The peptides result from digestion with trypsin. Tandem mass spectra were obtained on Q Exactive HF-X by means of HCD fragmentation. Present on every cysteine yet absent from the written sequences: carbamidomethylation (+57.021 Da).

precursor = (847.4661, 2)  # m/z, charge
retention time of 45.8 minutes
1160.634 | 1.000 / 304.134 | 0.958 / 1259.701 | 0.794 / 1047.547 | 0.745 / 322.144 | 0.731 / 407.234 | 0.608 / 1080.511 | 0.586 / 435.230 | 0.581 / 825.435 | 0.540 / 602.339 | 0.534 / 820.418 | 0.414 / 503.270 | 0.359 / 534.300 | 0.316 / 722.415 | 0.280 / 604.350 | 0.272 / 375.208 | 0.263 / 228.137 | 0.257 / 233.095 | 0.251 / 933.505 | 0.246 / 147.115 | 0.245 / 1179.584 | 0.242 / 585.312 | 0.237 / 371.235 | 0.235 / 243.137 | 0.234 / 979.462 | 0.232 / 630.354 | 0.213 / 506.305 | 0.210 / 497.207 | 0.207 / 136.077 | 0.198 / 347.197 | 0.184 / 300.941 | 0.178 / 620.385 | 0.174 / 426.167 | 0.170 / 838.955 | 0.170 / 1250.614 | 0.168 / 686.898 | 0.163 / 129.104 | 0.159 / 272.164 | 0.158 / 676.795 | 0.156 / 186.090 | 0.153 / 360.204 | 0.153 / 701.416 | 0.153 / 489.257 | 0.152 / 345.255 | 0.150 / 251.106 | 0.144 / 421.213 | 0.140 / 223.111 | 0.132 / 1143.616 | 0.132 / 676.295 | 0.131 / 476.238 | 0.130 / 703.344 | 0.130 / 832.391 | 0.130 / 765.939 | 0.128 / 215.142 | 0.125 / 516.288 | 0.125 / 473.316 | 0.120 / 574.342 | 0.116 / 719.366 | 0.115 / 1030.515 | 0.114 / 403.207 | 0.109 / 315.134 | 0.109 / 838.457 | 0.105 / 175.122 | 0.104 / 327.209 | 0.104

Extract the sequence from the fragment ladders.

From precursor m/z 847.4661 and charge 2+, the neutral mass comes to 1692.918 Da.

With water plus a proton (19.018) as the starting point, the y ladder from the C-terminus reads:
y1 147.115: +128.097 = K
y3 347.197: +200.082 = a mass that would fit A + E
y4 476.238: +129.041 = E
y6 719.366: +243.128 = a mass that would fit D + K, or R + S
y7 820.418: +101.052 = T
y8 933.505: +113.087 = L/I
y9 1047.547: +114.042 = N
y10 1160.634: +113.087 = L/I
y11 1259.701: +99.067 = V
Beyond the last y ion, up to the whole peptide (MH+): 434.22 = a gap (residues unknown)

With a proton (1.007) as the starting point, the b ladder from the N-terminus reads:
b2 251.106: +250.099 = a mass that would fit S + Y
b3 322.144: +71.038 = A
b4 435.230: +113.086 = L/I
b5 534.300: +99.070 = V

Result: {250.099}ALVLNLT{243.128}E{200.082}K, incomplete where a mass is shown. Any L could be I.

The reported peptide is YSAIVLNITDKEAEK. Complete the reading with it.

250.099 Da is YS, whose residues add up to 250.095.
243.128 Da is DK, whose residues add up to 243.122.
200.082 Da is AE, whose residues add up to 200.080.
Calculated mass 1692.893 Da; observed 1692.918 Da.

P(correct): 99%
Fragment assignments: 129.104 (y(1)-H2O); 136.077 (imm. Y); 147.115 (y(1)); 215.142 (internal IT); 223.111 (a(2)); 228.137 (internal LN); 233.095 (b(2)-H2O); 251.106 (b(2)); 272.164 (internal SAI); 304.134 (b(3)-H2O); 322.144 (b(3)); 327.209 (internal VLN); 347.197 (y(3)); 371.235 (internal SAIV); 407.234 (a(4)); 435.230 (b(4)); 476.238 (y(4)); 506.305 (a(5)); 516.288 (b(5)-H2O); 534.300 (b(5)); 630.354 (y(11)++); 686.898 (y(12)++); 719.366 (y(6)); 722.415 (y(13)++); 765.939 (y(14)++); 820.418 (y(7)); 838.457 (precursor-H2O++); 838.955 (precursor-NH3++); 933.505 (y(8)); 1030.515 (y(9)-NH3); 1047.547 (y(9)); 1143.616 (y(10)-NH3); 1160.634 (y(10)); 1259.701 (y(11))